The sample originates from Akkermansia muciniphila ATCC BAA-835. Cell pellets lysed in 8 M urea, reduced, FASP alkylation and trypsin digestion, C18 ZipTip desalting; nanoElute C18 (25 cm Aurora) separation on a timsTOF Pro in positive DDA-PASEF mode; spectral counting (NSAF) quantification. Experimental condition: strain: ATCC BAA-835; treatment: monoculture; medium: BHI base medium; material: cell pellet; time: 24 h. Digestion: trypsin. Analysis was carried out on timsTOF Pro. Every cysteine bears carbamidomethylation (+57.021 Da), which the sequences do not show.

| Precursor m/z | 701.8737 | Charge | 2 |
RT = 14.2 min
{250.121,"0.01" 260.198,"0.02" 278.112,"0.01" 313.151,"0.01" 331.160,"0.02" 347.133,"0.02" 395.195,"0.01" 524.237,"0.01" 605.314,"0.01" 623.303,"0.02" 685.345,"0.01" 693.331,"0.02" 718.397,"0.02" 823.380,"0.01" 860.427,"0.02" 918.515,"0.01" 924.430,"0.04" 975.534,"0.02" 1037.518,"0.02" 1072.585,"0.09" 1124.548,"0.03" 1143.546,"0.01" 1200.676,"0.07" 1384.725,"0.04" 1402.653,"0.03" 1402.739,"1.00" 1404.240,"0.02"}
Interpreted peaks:
y2	260.198
y5	605.314
y6	718.397
y8	918.515
y9	975.534
y10	1072.585
y11	1200.676
b3	331.160
b7	685.345
b11	1143.546
b3-H2O	313.151
p	1402.739
Leading candidate: SDKPGSIITEDLK
Assignment confidence: firm, 99%
Other candidates: none
PTMs: none; Precursor mass error: -1.6 ppm; Share of listed intensity explained: 81%; Backbone bonds with an ion: 7 of 12; Protein: ATP-grasp domain-containing protein (Amuc_0730, B2UQ32); Taxon: Akkermansia muciniphila; Neutral mass: 1401.733 Da; Order taken from the database: S1-D2, S6-I7, T9-D11, L12-K13
Probably mixed in: NYSITEAVETM(+15.99)K (2+), giving b2 278.112, y3 395.195, y4 524.237, y5 623.303, y7 823.380, y8 924.430, y9 1037.518, y10 1124.548